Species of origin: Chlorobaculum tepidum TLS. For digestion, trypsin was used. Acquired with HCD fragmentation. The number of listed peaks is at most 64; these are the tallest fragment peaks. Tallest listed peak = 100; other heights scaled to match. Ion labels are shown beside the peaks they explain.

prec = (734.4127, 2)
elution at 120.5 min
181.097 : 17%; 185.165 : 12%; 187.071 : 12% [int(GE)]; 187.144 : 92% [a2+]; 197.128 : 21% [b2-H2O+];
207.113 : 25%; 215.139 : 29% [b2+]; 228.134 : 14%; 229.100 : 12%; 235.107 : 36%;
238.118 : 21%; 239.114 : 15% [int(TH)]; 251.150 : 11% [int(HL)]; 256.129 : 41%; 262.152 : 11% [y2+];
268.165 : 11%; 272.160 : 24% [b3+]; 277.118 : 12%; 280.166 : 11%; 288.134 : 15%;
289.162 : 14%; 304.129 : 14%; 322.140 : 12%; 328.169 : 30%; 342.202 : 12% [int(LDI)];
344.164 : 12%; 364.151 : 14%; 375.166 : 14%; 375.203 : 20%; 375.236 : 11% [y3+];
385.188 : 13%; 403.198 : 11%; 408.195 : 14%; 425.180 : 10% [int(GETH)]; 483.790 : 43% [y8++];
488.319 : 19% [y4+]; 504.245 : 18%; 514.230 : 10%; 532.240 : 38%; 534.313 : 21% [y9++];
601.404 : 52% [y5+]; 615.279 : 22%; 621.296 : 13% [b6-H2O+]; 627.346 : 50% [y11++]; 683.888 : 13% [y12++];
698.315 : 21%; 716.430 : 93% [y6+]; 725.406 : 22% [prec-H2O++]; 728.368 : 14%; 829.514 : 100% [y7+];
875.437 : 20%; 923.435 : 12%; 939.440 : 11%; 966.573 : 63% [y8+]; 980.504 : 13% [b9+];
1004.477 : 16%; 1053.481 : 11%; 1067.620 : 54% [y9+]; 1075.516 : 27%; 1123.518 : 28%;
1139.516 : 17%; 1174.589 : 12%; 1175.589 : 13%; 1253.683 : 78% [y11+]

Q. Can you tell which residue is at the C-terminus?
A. Arginine, i.e. R.

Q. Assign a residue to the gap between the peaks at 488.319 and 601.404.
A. With a residue mass of 113.084, leucine or isoleucine (L/I) matches the gap of 113.085.

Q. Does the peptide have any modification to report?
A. No, none.

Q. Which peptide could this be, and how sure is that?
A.
  TLGETHLDIIISR (very high)

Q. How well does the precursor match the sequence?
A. With a calculated m/z of 734.4119, the error comes to +1.1 ppm.

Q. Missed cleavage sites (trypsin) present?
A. No missed sites.

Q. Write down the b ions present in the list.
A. b2, b3 and b9.

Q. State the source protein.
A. Elongation factor G (fusA-2, Q8KG26), residues 450 to 462.